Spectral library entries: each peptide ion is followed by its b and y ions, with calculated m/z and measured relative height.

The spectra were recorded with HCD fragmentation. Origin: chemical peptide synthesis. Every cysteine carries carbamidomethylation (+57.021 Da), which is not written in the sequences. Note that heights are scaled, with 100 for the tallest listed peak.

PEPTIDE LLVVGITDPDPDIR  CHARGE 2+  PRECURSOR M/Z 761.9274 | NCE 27
175.119 5 y(1)
227.175 100 b(2)
288.203 39 y(2)
326.244 91 b(3)
425.312 16 b(4)
482.334 31 b(5)
500.283 61 y(4)
521.264 1 y(9)++
549.775 2 y(10)++
595.418 17 b(6)
599.309 12 y(11)++
615.310 2 y(5)
648.843 7 y(12)++
696.465 4 b(7)
712.362 92 y(6)
811.492 6 b(8)
827.389 24 y(7)
928.437 67 y(8)
1041.521 17 y(9)
1098.543 77 y(10)
1197.611 35 y(11)
1296.679 8 y(12)

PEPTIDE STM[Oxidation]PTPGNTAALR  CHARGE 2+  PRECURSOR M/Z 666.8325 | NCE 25
175.119 2 y(1)
189.087 1 b(2)
336.122 17 b(3)
400.225 4 y(8)++
450.749 1 y(9)++
499.275 11 y(10)++
534.223 7 b(5)
572.793 39 y(11)++
623.316 1 y(12)++
702.389 2 y(7)
799.442 37 y(8)
900.490 3 y(9)
997.543 100 y(10)

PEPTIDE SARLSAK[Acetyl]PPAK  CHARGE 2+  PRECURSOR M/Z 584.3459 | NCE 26
147.113 11 y(1)
258.150 2 b(5)++
315.178 2 b(3)
315.203 3 y(3)
378.722 20 b(7)++
412.255 62 y(4)
427.248 44 b(8)++
475.775 13 b(9)++
511.293 13 b(10)++
582.361 2 y(5)
586.331 3 b(6)
740.430 7 y(7)
756.436 100 b(7)
853.489 10 b(8)
1021.579 27 b(10)

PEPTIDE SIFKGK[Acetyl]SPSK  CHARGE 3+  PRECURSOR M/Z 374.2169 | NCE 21
147.113 1 y(1)
201.123 7 b(2)
331.198 2 y(3)
387.229 9 y(7)++
418.230 2 y(4)
460.764 100 y(8)++
517.306 4 y(9)++
645.357 19 y(6)
773.452 1 y(7)

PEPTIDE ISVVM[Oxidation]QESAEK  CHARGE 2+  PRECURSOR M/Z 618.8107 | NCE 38
147.113 39 y(1)
201.123 97 b(2)
276.155 28 y(2)
300.192 23 b(3)
347.193 30 y(3)
419.684 17 y(7)++
434.225 94 y(4)
469.218 16 y(8)++
563.267 54 y(5)
691.326 63 y(6)
838.361 100 y(7)
937.430 62 y(8)
1036.498 18 y(9)
1123.530 32 y(10)

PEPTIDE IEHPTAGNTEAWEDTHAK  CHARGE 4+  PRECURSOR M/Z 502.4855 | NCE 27
147.113 5 y(1)
218.150 9 y(2)
228.632 5 y(4)++
243.134 8 b(2)
286.145 3 y(5)++
289.650 7 b(5)++
350.667 7 y(6)++
353.680 5 b(7)++
355.209 8 y(3)
380.193 36 b(3)
396.516 5 y(10)+++
410.701 13 b(8)++
443.706 37 y(7)++
456.257 21 y(4)
461.225 34 b(9)++
479.225 46 y(8)++
525.746 15 b(10)++
543.250 12 y(15)+++
543.746 13 y(9)++
571.283 53 y(5)
578.293 6 b(5)
594.270 11 y(10)++
620.943 4 b(17)+++
631.950 11 y(17)+++
679.802 10 y(12)++
700.326 100 y(6)
706.352 20 b(7)
715.321 8 y(13)++
814.371 20 y(15)++
820.395 29 b(8)
886.405 58 y(7)
921.442 12 b(9)
957.442 41 y(8)
1050.485 6 b(10)
1121.522 6 b(11)
1187.533 3 y(10)

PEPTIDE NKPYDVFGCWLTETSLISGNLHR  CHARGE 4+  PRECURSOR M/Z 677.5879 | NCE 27
175.119 12 y(1)
243.145 12 b(2)
309.648 5 b(5)++
312.178 8 y(2)
398.725 8 y(7)++
425.262 5 y(3)
432.716 5 b(7)++
461.227 8 b(8)++
480.932 2 y(13)+++
498.783 8 y(9)++
541.242 5 b(9)++
542.958 5 y(14)+++
549.307 25 y(10)++
596.326 32 y(5)
613.828 27 y(11)++
618.288 27 b(5)
634.282 5 b(10)++
664.352 100 y(12)++
683.358 77 y(6)
690.824 5 b(11)++
697.354 5 y(18)+++
717.357 62 b(6)
720.894 80 y(13)++
741.348 5 b(12)++
796.442 35 y(7)
813.934 52 y(14)++
822.402 8 y(21)+++
864.425 20 b(7)
893.949 20 y(15)++
909.526 15 y(8)
921.446 15 b(8)
922.460 55 y(16)++
995.994 12 y(17)++
1081.477 18 b(9)
1097.606 12 y(10)
1226.649 5 y(11)
1267.556 8 b(10)
1327.696 10 y(12)

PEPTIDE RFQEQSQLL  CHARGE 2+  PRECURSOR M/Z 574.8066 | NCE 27
132.102 9 y(1)
245.186 22 y(2)
281.143 2 b(4)++
304.177 3 b(2)
345.172 14 b(5)++
388.688 12 b(6)++
432.235 11 b(3)
452.717 6 b(7)++
509.259 16 b(8)++
561.278 13 b(4)
689.337 28 b(5)
776.369 13 b(6)
904.427 100 b(7)
1017.511 17 b(8)

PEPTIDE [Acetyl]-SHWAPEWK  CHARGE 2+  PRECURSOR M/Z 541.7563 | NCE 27
147.113 41 y(1)
267.109 100 b(2)
333.192 97 y(2)
453.188 53 b(3)
477.235 72 y(7)++
524.225 90 b(4)
559.287 64 y(4)
621.278 7 b(5)
630.325 77 y(5)
750.321 50 b(6)
816.404 72 y(6)
936.400 5 b(7)

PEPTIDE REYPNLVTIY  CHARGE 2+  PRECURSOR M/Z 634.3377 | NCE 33
182.081 25 y(1)
286.151 2 b(2)
295.165 22 y(2)
330.659 14 b(5)++
387.201 22 b(6)++
396.213 3 y(3)
436.735 5 b(7)++
449.214 17 b(3)
487.259 38 b(8)++
546.267 1 b(4)
660.310 85 b(5)
773.394 100 b(6)
872.462 56 b(7)
973.510 72 b(8)
1086.594 12 b(9)

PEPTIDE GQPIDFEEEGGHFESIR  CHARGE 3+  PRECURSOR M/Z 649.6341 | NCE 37
175.119 84 y(1)
186.087 74 b(2)
283.140 22 b(3)
288.203 12 y(2)
326.177 84 y(5)++
375.235 47 y(3)
394.706 16 y(6)++
451.728 16 y(8)++
504.278 44 y(4)
516.249 13 y(9)++
580.770 18 y(10)++
645.291 22 y(11)++
651.346 82 y(5)
718.826 40 y(12)++
776.339 21 y(13)++
788.405 31 y(6)
845.426 28 y(7)
881.408 5 y(15)++
902.448 100 y(8)
1031.490 68 y(9)
1160.533 55 y(10)
1289.576 34 y(11)
1436.644 19 y(12)
1551.671 20 y(13)